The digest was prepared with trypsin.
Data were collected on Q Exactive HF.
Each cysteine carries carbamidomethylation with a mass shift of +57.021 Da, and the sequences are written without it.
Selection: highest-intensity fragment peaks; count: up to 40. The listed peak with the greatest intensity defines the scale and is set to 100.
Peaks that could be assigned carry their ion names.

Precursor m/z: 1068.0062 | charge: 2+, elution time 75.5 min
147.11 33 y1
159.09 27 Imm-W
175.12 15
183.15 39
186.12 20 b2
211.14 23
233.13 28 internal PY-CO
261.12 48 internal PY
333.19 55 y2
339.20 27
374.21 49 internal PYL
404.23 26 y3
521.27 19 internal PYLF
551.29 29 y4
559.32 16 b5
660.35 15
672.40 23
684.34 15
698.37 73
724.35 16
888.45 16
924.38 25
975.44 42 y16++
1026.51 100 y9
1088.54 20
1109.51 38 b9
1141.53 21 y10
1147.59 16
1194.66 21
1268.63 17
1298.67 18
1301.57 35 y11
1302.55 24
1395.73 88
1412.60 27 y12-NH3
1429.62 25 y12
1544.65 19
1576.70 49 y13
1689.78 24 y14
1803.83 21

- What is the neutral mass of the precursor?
  Subtract 1.00728 from the m/z and multiply the result by 2: 2133.998 Da.

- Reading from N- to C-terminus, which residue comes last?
  Lysine, K.

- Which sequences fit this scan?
  1) GKPYLFQCDPSGAYFAWK | 99%

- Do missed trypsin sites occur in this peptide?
  It has none.

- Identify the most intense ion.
  The annotation at m/z 1026.51 is y9, which stands for the last 9 residues (PSGAYFAWK), charge 1+.